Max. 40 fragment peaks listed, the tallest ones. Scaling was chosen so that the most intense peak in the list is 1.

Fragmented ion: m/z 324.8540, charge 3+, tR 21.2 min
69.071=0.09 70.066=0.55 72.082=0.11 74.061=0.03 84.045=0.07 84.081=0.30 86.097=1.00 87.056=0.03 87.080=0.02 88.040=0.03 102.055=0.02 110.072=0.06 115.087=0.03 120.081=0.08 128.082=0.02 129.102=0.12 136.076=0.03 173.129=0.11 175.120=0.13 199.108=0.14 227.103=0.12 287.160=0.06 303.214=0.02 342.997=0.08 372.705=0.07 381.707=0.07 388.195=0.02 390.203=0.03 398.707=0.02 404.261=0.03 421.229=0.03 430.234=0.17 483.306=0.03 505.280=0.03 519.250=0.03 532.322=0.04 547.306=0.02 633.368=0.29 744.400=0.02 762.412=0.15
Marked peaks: 70.066 imm. P, 74.061 imm. T, 84.045 imm. E-H2O, 84.081 imm. K-NH3, 86.097 imm. L/I, 102.055 imm. E, 175.120 y1, 199.108 PE-CO internal, 227.103 PE internal, 287.160 y7+++, 303.214 y2, 372.705 y6-H2O++, 381.707 y6++, 404.261 y3, 421.229 y7-H2O++, 430.234 y7++, 532.322 y4, 633.368 y5, 744.400 y6-H2O, 762.412 y6
Best candidate: IPETQTKR
ID confidence: confident
Modifications: none
Formula: C41H73N13O14
Theoretical neutral mass: 971.5400 Da
Precursor mass error: +0.2 ppm
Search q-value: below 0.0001
Protein match: Transcriptional regulator MET31 (MET31, Q03081)
Measured neutral mass: 971.540 Da
Residues whose order the peaks leave open: none

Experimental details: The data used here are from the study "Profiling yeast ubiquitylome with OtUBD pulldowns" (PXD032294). The analysed material came from Saccharomyces cerevisiae. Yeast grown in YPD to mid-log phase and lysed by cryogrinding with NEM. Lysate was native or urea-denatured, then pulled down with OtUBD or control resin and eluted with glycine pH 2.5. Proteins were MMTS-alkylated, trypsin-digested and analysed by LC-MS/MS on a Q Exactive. Conditions of this sample: material: whole cell lysate, affinity pulldown eluate; medium: YPD; time: mid-exponential phase. Digested with trypsin. Tandem mass spectra were obtained on Q Exactive.